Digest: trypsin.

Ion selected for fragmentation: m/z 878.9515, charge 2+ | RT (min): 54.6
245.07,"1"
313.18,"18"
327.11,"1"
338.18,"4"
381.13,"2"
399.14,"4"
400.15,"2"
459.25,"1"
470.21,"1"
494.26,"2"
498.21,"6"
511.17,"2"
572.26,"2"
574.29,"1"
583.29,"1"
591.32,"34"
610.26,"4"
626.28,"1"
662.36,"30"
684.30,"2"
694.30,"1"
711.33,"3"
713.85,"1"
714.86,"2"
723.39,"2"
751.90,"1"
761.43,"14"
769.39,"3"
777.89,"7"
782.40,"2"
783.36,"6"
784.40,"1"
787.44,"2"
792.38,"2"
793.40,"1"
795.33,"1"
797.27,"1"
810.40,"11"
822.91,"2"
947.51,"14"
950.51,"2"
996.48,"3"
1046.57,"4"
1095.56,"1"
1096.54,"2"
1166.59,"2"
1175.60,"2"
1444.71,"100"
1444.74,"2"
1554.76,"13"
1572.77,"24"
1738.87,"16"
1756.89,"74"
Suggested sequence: IAQPGDEVWVAPGVYR - 99%
Modified residues: none
Precursor error: -3.4 ppm
Matched intensity: 84%
Measured neutral mass: 1755.888 Da
Residues whose order the peaks leave open: I1-A2, P4-D6, G13-V14, Y15-R16
Annotated peaks: 338.18: y2 | 494.26: y4 | 591.32: y5 | 662.36: y6 | 761.43: y7 | 947.51: y8 | 1046.57: y9 | 1175.60: y10 | 1444.71: y13 | 1572.77: y14 | 313.18: b3 | 711.33: b7 | 810.40: b8 | 996.48: b9 | 1095.56: b10 | 1166.59: b11 | 574.29: y5-NH3 | 713.85: y13-H2O^2 | 1554.76: y14-H2O | 777.89: y14-H2O^2 | 694.30: b7-NH3 | 792.38: b8-H2O | 782.40: a8 | 1756.89: prec | 245.07: int DE | 684.30: int PGDEVW